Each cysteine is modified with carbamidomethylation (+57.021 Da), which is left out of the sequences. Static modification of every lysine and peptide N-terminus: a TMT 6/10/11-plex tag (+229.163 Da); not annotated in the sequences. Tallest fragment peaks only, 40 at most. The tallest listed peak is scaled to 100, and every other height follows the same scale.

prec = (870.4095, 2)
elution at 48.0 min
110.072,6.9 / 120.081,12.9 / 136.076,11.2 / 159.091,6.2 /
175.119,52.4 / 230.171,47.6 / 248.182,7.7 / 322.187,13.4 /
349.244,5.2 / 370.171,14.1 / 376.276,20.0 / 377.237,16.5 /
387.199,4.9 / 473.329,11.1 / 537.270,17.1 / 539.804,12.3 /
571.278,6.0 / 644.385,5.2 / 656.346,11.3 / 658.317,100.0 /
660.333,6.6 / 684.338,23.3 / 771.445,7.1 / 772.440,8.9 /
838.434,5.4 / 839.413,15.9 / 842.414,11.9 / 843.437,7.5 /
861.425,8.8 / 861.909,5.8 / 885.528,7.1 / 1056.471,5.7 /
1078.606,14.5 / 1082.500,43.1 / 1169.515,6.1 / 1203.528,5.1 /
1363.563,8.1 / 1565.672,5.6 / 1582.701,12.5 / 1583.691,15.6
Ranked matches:
  FCFWPDSPSPDR - 99%
PTMs: only the fixed ones
Elemental formula: C77[13C]4H111N18[15N]O22S
Mass error: +3.9 ppm
Backbone bonds with an ion: 7 of 11
Observed mass: 1738.804 Da
Interpreted peaks:
175.119  y1
387.199  y3
571.278  y5
658.317  y6
1056.471  y9
1203.528  y10
1363.563  y11
377.237  b1
537.270  b2
684.338  b3
1082.500  b6
1169.515  b7
1565.672  b11
370.171  y3-NH3
349.244  a1
656.346  a3
861.909  precursor-NH3++
120.081  immonium F
159.091  immonium W
230.171  intact tag

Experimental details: Derived from Rattus norvegicus. Conditions of this sample: material: adenohypophysis; multiplexed conditions: negative control and GnRH (gonadorelin) treated. Enzyme: trypsin. Acquired on Q Exactive HF with HCD.